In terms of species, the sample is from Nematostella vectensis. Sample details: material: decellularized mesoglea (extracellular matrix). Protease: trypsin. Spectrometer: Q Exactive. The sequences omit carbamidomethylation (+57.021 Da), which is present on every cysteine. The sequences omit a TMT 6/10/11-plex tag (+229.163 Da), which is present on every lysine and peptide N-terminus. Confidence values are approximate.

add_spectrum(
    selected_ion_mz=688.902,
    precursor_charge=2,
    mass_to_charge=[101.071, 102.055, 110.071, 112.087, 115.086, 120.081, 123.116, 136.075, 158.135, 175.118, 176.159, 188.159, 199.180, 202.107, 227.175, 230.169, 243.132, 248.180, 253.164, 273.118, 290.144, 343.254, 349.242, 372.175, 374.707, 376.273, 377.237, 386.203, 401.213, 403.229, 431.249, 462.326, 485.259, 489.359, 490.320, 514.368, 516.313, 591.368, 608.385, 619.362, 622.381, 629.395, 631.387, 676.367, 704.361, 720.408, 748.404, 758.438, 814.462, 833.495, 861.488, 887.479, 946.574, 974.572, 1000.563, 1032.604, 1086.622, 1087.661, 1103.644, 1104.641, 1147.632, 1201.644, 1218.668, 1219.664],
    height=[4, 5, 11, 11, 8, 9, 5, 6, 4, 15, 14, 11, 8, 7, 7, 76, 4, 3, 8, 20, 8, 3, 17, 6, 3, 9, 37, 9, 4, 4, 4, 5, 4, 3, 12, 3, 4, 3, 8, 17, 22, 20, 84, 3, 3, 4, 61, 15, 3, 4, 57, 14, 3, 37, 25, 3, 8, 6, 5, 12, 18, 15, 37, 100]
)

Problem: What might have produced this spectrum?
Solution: {"FIEELLIRD": "secure, 99%"}

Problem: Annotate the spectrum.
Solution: 230.169 = intact tag, 748.404 = b4, 861.488 = b5, 974.572 = b6, 377.237 = b1, 1000.563 = y8, 622.381 = b8 2+, 629.395 = y5, 273.118 = y2-NH3, 349.242 = a1, 619.362 = b3, 758.438 = y6, 887.479 = y7, 490.320 = b2, 112.087 = imm(R-NH3), 386.203 = y3-NH3, 120.081 = imm(F), 199.180 = internal LL-CO, 290.144 = y2, 227.175 = internal LL, 1087.661 = b7, 372.175 = internal IEE, 102.055 = imm(E), 462.326 = a2, 485.259 = internal IEEL, 403.229 = y3, 833.495 = a5, 516.313 = y4, 243.132 = internal IE, 720.408 = a4, 946.574 = a6, 591.368 = a3

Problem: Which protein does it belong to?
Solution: Obscurin (obscurin, I2G9D9), residues 42 to 50.

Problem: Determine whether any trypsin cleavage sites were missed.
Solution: Count: 1. Location: after R8.